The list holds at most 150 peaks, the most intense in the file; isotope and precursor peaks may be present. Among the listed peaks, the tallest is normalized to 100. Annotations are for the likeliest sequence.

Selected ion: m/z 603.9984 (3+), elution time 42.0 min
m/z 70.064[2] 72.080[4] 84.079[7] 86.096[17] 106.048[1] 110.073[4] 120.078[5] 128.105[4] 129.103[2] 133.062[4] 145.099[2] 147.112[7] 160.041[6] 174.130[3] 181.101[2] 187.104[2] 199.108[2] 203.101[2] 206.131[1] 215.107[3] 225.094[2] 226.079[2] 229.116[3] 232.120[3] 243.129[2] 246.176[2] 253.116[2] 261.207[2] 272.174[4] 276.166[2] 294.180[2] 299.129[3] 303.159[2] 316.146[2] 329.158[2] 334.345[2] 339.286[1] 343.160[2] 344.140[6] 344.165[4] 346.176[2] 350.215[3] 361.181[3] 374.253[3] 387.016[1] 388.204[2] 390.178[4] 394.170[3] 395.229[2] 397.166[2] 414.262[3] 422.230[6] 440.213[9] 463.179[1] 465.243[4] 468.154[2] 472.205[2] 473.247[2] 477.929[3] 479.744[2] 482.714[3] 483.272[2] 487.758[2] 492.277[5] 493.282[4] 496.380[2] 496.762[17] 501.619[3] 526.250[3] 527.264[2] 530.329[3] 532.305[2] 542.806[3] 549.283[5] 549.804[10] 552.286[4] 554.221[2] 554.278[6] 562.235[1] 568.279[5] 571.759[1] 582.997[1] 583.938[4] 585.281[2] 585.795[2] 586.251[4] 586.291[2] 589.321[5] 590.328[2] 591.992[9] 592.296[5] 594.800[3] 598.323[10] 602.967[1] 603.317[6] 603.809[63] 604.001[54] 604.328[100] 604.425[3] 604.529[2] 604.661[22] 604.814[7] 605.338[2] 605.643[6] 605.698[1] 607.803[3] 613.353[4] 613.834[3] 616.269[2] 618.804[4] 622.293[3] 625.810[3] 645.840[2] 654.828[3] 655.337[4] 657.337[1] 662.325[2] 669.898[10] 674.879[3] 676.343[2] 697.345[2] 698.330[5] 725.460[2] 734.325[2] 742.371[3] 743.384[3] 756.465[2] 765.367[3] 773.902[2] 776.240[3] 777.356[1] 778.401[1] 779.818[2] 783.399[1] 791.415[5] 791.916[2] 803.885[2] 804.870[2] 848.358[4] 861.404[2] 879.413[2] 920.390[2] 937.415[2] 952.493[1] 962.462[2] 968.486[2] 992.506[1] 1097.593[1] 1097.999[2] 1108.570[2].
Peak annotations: -
First choice: none found
Measured neutral mass: 1808.973 Da

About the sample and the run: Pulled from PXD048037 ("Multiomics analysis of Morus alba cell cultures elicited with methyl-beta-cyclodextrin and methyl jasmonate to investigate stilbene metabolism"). The sample is from Morus alba. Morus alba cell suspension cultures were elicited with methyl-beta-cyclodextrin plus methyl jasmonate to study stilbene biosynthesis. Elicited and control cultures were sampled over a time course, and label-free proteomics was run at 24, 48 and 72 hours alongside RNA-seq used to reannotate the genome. Lyophilized cells washed, phenol protein extraction, methanol/ammonium acetate precipitation, trypsin digestion, C18 cleanup; Agilent 1290 UHPLC with AdvanceBio Peptide mapping column, 3-40% ACN gradient, 6550 iFunnel Q-TOF, Auto MS/MS top 20, label-free. Experimental condition: material: suspension culture cells; extract: total protein, phenol extraction, tryptic digest; treatment: control (unelicited); time: 72 h. Cleaved with trypsin. Which instrument and fragmentation? 6550 iFunnel Q-TOF LC/MS and CID.